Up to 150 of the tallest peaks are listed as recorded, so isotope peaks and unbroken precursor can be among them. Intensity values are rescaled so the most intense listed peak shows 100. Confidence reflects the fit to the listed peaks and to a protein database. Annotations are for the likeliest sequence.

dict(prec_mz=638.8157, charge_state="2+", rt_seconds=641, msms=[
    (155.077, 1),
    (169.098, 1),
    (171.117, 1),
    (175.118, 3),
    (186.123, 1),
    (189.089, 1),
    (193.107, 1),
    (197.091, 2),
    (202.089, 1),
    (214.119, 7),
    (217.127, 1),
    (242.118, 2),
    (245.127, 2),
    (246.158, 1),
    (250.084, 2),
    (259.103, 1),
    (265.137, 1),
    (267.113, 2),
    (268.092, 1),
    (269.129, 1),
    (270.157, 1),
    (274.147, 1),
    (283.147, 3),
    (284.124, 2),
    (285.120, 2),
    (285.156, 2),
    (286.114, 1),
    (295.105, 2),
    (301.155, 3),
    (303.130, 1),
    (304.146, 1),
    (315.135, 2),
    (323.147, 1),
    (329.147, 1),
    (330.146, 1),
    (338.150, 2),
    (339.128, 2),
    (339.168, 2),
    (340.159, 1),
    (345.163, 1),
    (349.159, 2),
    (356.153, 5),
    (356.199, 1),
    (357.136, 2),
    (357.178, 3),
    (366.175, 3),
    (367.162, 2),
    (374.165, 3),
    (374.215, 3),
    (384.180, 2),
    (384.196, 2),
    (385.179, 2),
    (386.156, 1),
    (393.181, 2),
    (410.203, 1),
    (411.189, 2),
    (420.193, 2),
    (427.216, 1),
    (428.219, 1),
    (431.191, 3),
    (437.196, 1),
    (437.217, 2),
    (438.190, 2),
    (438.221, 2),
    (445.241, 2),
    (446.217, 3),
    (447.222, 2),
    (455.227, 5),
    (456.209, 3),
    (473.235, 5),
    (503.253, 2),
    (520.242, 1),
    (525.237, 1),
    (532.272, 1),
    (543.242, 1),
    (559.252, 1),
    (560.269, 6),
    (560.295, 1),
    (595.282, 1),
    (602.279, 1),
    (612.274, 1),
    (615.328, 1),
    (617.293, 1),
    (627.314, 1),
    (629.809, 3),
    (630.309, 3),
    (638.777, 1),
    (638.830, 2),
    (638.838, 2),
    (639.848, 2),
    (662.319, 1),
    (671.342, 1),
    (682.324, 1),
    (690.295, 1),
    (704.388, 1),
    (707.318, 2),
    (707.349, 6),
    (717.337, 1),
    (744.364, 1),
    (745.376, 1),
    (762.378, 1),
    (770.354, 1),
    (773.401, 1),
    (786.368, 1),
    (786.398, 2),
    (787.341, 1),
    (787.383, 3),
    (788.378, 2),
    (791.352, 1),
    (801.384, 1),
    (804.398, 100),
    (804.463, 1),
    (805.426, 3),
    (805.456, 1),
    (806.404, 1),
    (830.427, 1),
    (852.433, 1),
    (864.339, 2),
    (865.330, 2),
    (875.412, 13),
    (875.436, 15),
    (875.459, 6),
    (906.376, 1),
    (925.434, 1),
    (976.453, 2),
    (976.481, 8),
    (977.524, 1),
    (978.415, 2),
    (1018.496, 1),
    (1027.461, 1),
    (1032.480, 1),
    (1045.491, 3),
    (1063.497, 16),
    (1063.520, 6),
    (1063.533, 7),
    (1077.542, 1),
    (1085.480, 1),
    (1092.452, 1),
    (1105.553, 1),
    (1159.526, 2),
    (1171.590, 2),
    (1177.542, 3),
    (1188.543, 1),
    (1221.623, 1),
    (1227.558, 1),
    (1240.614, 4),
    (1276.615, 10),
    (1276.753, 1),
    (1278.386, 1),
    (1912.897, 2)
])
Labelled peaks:
169.098 → internal AP
175.118 → y(1)+
186.123 → a(2)+
197.091 → b(2)-NH3+
214.119 → b(2)+
245.127 → internal PF
246.158 → y(2)+
284.124 → b(3)-NH3+
285.120 → internal NST-H2O
301.155 → b(3)+
303.130 → internal NST
329.147 → internal EQA
357.178 → internal STAP
374.165 → internal NSTA
374.215 → y(3)+
431.191 → internal PFGE
445.241 → a(5)+
455.227 → b(5)-H2O+
456.209 → b(5)-NH3+
473.235 → b(5)+
503.253 → y(4)+
532.272 → y(10)++
543.242 → y(5)-NH3+
559.252 → internal PFGEQ
560.269 → y(5)+
629.809 → p-H2O++
630.309 → p-NH3++
707.349 → y(6)+
786.398 → y(7)-H2O+
787.383 → y(7)-NH3+
804.398 → y(7)+
875.436 → y(8)+
976.481 → y(9)+
1045.491 → y(10)-H2O+
1063.520 → y(10)+
1085.480 → b(11)-NH3+
1177.542 → y(11)+
Peptide: VNSTAPFGEQAR
Confidence in the match: confident
Mods: none
Elemental formula: C54H85N17O19
Calculated monoisotopic mass: 1275.6208 Da
Precursor error: -3.1 ppm
Explained intensity: 50%
Bonds covered: 11 of 11
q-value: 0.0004
Neutral mass: 1275.617 Da
Residues the ladder does not order: none

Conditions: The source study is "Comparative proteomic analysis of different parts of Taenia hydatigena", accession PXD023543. The sample is from Taenia hydatigena. Proteolysis was carried out with trypsin. Instrument: TripleTOF 5600.